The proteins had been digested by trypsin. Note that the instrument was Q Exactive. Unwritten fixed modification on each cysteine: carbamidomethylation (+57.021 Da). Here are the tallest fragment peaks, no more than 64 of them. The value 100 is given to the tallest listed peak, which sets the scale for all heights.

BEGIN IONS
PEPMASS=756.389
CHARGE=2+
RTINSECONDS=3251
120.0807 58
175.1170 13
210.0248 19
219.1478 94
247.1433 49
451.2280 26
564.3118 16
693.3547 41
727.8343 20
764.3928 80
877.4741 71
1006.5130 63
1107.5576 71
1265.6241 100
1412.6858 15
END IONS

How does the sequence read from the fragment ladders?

The precursor ion at m/z 756.389 carries charge 2+, so its neutral mass is 1510.763 Da.

The y ladder begins at 19.018 (water plus a proton) and is read from the C-terminus:
y1 175.1170: +156.0992 = R
y3 451.2280: +276.1110 = a gap that may be E + F (this step gives no order)
y4 564.3118: +113.0838 = L/I
y5 693.3547: +129.0429 = E
y6 764.3928: +71.0381 = A
y7 877.4741: +113.0813 = L/I
y8 1006.5130: +129.0389 = E
y9 1107.5576: +101.0446 = T
y11 1265.6241: +158.0665 = a gap that may be A + S, or G + T (this step gives no order)
y12 1412.6858: +147.0617 = F
What remains between the final y ion and the whole peptide (MH+)? 99.08 = V

What the steps support is VF[158.0665]TELAEL[276.1110]R; they leave the rest open. I and L are not distinguished.

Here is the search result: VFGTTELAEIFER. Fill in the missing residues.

The gap of 158.0665 is GT, calculated 158.069.
The gap of 276.1110 is FE, calculated 276.111.
Peptide mass: 1510.767 Da (calculated).

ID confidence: 0.99
What each peak is: y11 = 1265.6241, a2 = 219.1478, y6 = 764.3928, y9 = 1107.5576, y7 = 877.4741, y8 = 1006.5130, imm F = 120.0807, b2 = 247.1433, y5 = 693.3547, y3 = 451.2280, y4 = 564.3118, y12 = 1412.6858, y1 = 175.1170